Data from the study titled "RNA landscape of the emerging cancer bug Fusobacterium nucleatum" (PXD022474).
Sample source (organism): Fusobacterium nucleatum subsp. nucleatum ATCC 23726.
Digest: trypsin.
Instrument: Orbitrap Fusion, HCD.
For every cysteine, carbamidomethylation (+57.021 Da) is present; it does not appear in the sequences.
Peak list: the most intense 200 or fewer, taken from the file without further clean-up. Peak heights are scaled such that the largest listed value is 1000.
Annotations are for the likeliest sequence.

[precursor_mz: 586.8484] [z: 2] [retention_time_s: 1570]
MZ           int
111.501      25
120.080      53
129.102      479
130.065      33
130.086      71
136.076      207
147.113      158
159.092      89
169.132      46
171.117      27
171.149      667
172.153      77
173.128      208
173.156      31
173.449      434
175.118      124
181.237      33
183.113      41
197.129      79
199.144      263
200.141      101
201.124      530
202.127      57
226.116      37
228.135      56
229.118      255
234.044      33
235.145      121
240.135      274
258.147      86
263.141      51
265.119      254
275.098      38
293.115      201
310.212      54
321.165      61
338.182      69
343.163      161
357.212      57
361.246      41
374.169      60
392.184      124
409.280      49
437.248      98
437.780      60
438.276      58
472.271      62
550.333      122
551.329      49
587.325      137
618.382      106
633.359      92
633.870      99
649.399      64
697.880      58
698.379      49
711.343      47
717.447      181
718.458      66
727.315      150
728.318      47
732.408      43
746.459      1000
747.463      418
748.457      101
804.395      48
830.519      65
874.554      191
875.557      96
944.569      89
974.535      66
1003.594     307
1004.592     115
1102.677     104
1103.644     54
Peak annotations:
m/z 147.113: y1 +K
m/z 361.246: y3 +TI
m/z 618.382: y5 +KE
m/z 717.447: y6 +V
m/z 830.519: y7 +I
m/z 944.569: y8 +N
m/z 229.118: b2 +DI
m/z 343.163: b3 +N
m/z 129.102: y1-H2O
m/z 130.086: y1-NH3
m/z 472.271: y4-H2O
m/z 201.124: a2
m/z 202.127: a2 isotope
Assignment: DINIVKETIK, probability 0.99
Mods: none
Elemental formula: C52H93N13O17
Mass error: +0.9 ppm
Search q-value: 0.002
From protein: Pseudaminic acid synthase (pseI, D5RFF8)
Position in protein: 184-193
Species: Fusobacterium nucleatum